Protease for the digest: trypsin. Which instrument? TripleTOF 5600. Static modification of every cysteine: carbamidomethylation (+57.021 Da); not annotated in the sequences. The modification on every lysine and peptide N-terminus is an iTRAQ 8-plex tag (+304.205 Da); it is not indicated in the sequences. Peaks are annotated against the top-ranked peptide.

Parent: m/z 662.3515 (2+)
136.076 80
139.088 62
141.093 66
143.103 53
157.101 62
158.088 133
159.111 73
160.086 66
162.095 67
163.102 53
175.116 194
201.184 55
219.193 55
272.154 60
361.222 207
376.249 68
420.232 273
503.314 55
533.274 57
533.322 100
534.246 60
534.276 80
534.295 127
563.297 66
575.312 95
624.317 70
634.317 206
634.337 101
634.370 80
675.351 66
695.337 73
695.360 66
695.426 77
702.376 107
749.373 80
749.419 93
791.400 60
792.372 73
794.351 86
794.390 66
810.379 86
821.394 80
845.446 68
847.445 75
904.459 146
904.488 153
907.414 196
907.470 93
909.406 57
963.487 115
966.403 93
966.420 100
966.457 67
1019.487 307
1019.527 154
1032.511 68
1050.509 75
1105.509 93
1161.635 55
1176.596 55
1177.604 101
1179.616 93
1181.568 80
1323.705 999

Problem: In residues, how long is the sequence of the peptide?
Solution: 9 residues long.

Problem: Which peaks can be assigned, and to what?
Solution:
175.116 y1+
361.222 y3+
420.232 b1+
533.322 b2+
575.312 y5+
791.400 y7+
904.459 y8+
963.487 b6+
1032.511 b7-H2O+
1050.509 b7+
1323.705 parent+

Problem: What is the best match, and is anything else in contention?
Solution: DLSEVDSVR - high

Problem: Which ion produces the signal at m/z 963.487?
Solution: At m/z 963.487: b6+, corresponding to the first 6 residues (DLSEVD), charge 1+.

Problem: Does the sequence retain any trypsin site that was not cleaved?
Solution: Count: 0.

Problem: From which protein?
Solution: Plectin (PYGM, A0ABI7VTX6), residues 3726 to 3734.

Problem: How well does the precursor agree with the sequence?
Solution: The theoretical value, m/z 662.3565, yields a relative error of -7.6 ppm.